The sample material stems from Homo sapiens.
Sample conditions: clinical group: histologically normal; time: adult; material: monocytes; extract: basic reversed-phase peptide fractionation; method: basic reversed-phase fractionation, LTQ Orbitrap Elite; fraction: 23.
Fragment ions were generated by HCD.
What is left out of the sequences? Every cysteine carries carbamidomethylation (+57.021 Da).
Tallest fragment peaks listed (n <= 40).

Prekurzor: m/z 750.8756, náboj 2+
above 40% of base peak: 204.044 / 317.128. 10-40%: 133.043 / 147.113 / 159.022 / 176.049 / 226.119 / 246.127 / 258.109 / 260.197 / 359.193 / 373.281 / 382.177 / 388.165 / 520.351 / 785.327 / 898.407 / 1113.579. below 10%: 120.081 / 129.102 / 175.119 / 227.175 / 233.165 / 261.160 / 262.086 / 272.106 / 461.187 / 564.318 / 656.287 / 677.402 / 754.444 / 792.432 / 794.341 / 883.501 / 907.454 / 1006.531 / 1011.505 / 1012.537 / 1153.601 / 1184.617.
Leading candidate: [Carbamyl]-CIATEESFFILK (confidence 99%)
Modifications: carbamylation on the N-terminus; Elemental formula: C68H105N15O21S; Calculated mass: 1499.7330 Da; Protein: Coatomer subunit beta' (COPB2, P35606); Organism: Homo sapiens; Neutral mass: 1499.737 Da; Residues whose order the peaks leave open: S7-F8
Fragment assignments: 120.08 is imm. F | 129.10 is y1-H2O+ | 133.04 is imm. C(cam) | 147.11 is y1+ | 176.05 is a1+ | 204.04 is b1+ | 227.18 is IL internal | 233.17 is FI-CO internal | 260.20 is y2+ | 261.16 is FI internal | 317.13 is b2+ | 373.28 is y3+ | 382.18 is SFF internal | 388.17 is b3+ | 520.35 is y4+ | 754.44 is y6+ | 883.50 is y7+ | 1012.54 is y8+ | 1113.58 is y9+ | 1184.62 is y10+